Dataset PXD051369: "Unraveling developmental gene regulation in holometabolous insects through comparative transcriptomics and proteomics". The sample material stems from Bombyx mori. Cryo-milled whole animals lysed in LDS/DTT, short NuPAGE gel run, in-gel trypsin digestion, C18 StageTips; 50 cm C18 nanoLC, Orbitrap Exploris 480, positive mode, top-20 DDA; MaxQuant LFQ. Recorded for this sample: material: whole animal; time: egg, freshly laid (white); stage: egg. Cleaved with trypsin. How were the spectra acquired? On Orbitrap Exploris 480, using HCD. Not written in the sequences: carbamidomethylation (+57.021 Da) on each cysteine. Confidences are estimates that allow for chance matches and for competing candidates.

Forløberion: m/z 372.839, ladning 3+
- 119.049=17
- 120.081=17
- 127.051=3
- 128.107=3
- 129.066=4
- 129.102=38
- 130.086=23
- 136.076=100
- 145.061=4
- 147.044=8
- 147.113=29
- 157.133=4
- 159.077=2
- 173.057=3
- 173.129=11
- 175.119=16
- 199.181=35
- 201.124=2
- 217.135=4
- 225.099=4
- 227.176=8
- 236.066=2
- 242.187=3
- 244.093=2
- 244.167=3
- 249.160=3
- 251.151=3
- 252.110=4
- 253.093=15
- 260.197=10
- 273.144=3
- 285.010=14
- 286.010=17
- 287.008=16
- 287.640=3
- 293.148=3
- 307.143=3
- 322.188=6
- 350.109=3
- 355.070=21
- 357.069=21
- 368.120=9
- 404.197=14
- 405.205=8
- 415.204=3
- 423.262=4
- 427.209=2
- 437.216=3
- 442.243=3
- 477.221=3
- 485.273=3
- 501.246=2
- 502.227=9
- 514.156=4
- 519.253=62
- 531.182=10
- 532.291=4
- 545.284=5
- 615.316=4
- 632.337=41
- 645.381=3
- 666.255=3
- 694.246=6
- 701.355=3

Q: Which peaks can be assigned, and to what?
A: y1 +K at 147.113; y2 +L at 260.197; y3 +Y at 423.262; y5 +DY at 701.355; y7^2 +DH at 477.221; b4 at 531.182; b5 +Y at 694.246; y1-18 at 129.102; y1-17 at 130.086; y2-18 at 242.187; a5 at 666.255; internal-DHD at 368.120; immonium Y at 136.076

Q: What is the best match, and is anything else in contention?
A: YDHDYYLK
Est. probability: 99%

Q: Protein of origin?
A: Putative inositol monophosphatase 3 (101743017, A0A8R1WFH7), residues 324 to 331.

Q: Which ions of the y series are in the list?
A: y1, y2, y3, y5 and y7.

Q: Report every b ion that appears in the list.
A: b4 and b5.